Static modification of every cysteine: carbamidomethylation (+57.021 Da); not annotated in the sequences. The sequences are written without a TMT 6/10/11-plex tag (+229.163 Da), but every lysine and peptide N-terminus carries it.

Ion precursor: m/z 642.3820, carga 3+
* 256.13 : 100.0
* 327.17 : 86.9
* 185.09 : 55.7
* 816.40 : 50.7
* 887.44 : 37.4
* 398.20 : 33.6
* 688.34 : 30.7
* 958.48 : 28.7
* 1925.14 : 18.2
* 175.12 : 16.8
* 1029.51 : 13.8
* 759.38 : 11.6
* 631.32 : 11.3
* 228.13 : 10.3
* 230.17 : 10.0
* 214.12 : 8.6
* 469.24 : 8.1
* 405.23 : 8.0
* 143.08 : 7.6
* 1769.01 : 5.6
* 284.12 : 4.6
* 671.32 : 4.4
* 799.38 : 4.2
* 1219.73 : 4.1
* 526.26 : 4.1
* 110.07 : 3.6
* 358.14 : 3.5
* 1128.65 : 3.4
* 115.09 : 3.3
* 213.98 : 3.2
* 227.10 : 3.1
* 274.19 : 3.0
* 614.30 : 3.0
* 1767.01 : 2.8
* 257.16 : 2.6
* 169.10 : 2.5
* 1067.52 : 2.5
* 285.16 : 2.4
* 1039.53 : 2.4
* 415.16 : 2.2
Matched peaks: 1925.14 prec, 230.17 whole tag
Interpretation: GVFDKETSLNK [low, 60%]

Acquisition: organism=Homo sapiens. Sample details: material: esophageal biopsy; multiplexed: Barrett's esophagus, paired adjacent normal and non-Barrett's control biopsies. Digestion: trypsin. Acquired on Q Exactive HF-X. Peaks come from MaxQuant's processed lists, in which most multiply charged fragments are given as 1+.